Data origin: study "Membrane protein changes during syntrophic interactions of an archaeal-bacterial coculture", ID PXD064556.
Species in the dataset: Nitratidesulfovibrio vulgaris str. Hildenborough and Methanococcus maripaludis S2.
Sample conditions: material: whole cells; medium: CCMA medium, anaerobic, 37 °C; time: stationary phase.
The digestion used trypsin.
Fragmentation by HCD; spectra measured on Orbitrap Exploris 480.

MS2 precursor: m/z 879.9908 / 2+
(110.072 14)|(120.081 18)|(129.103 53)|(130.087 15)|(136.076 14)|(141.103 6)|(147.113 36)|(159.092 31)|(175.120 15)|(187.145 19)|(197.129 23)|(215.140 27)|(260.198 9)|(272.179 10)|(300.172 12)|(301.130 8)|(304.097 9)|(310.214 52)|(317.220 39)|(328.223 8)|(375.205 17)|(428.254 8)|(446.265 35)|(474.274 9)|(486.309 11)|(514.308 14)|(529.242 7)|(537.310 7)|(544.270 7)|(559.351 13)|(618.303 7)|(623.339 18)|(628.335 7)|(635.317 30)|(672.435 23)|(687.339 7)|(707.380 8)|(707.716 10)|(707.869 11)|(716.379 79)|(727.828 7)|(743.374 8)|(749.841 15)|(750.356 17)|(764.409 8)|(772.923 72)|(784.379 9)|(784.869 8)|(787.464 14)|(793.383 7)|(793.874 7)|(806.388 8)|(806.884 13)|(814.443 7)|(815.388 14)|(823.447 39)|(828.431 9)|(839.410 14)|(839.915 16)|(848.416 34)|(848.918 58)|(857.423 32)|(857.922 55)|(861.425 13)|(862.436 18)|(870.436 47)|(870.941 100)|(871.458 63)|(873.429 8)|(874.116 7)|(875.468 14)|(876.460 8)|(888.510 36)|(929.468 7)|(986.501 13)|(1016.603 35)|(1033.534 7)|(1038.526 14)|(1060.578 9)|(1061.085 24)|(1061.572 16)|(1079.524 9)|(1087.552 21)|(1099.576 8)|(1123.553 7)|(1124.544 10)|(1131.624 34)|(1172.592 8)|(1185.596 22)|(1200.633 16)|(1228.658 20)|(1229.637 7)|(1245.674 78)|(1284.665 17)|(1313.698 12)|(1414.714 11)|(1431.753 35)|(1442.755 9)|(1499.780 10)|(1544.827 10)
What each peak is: 147.113 (y1 +K), 260.198 (y2 +L), 317.220 (y3 +G), 446.265 (y4 +E), 559.351 (y5 +I), 672.435 (y6 +L), 787.464 (y7 +D), 888.510 (y8 +T), 1016.603 (y9 +K), 1131.624 (y10 +D), 1245.674 (y11 +N), 623.339 (y11++), 1431.753 (y12 +W), 716.379 (y12++), 1544.827 (y13 +L), 772.923 (y13++), 823.447 (y14++ +T), 215.140 (b2 +LT), 328.223 (b3 +L), 514.308 (b4 +W), 743.374 (b6 +ND), 871.458 (b7 +K), 1087.552 (b9 +TD), 544.270 (b9++), 1200.633 (b10 +L), 1313.698 (b11 +I), 1442.755 (b12 +E), 1499.780 (b13 +G), 129.103 (y1-H2O), 130.087 (y1-NH3), 428.254 (y4-H2O), 1228.658 (y11-NH3), 1414.714 (y12-NH3), 707.380 (y12-H2O++), 707.869 (y12-NH3++), 764.409 (y13-NH3++), 814.443 (y14-H2O++), 197.129 (b2-H2O), 310.214 (b3-H2O), 187.145 (a2), 486.309 (a4), 272.179 (internal LW-CO), 300.172 (internal LW), 301.130 (internal WN), 529.242 (internal LWND), 159.092 (W immonium)
Possible peptides:
  LTLWNDKTDLIEGLK - almost certain
Theoretical neutral mass: 1757.9564 Da
Error: +6.1 ppm
Explained intensity: 56%
Source protein: Replication protein A (rpa, Q6LYF9)
Residues: 113-127
Taxon: Methanococcus maripaludis
Measured neutral mass: 1757.967 Da
Residues the ladder does not order: none
Another precursor seems to contribute: LFNVVFYGVEKETGR, 2+, precursor 879.47. Ions: 175.120 (y1), 375.205 (b3), 474.274 (b4), 1038.526 (y9), 1185.596 (y10), 1284.665 (y11)